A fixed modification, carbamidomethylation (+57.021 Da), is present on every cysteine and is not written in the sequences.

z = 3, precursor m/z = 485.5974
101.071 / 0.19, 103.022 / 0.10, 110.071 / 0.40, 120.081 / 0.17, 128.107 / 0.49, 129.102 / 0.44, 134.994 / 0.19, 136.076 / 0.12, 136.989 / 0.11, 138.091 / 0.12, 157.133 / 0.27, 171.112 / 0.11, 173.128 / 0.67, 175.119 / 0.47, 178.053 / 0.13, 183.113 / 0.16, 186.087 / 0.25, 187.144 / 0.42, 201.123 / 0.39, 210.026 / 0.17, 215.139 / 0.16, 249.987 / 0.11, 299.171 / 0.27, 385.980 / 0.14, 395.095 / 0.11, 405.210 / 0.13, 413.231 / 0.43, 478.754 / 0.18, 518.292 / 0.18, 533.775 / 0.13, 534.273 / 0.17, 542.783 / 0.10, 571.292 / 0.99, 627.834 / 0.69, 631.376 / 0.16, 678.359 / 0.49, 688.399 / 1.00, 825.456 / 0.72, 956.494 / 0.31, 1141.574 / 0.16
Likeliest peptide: VTLGQMHGLLTER - very high
Modified residues: none; Elemental formula: C62H107N19O19S; Calculated monoisotopic mass: 1453.7711 Da; Mass error: -0.5 ppm; Share of listed intensity explained: 78%
Labelled peaks:
101.071 / 0.19 [immonium Q], 103.022 / 0.10 [unknown], 110.071 / 0.40 [immonium H], 120.081 / 0.17 [unknown], 128.107 / 0.49 [unknown], 129.102 / 0.44 [unknown], 134.994 / 0.19 [unknown], 136.076 / 0.12 [unknown], 136.989 / 0.11 [unknown], 138.091 / 0.12 [unknown], 157.133 / 0.27 [unknown], 171.112 / 0.11 [internal-LG], 173.128 / 0.67 [a2], 175.119 / 0.47 [y1], 178.053 / 0.13 [unknown], 183.113 / 0.16 [b2-18], 186.087 / 0.25 [internal-GQ], 187.144 / 0.42 [internal-TL-28], 201.123 / 0.39 [b2], 210.026 / 0.17 [unknown], 215.139 / 0.16 [internal-TL], 249.987 / 0.11 [unknown], 299.171 / 0.27 [internal-LGQ], 385.980 / 0.14 [unknown], 395.095 / 0.11 [unknown], 405.210 / 0.13 [y3], 413.231 / 0.43 [y7^2], 478.754 / 0.18 [y8^2], 518.292 / 0.18 [y4], 533.775 / 0.13 [y9-18^2], 534.273 / 0.17 [y9-17^2], 542.783 / 0.10 [y9^2], 571.292 / 0.99 [y10^2], 627.834 / 0.69 [y11^2], 631.376 / 0.16 [y5], 678.359 / 0.49 [y12^2], 688.399 / 1.00 [y6], 825.456 / 0.72 [y7], 956.494 / 0.31 [y8], 1141.574 / 0.16 [y10]

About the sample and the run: The study covers Homo sapiens and Mus musculus. enzyme=trypsin. Recorded on Q Exactive.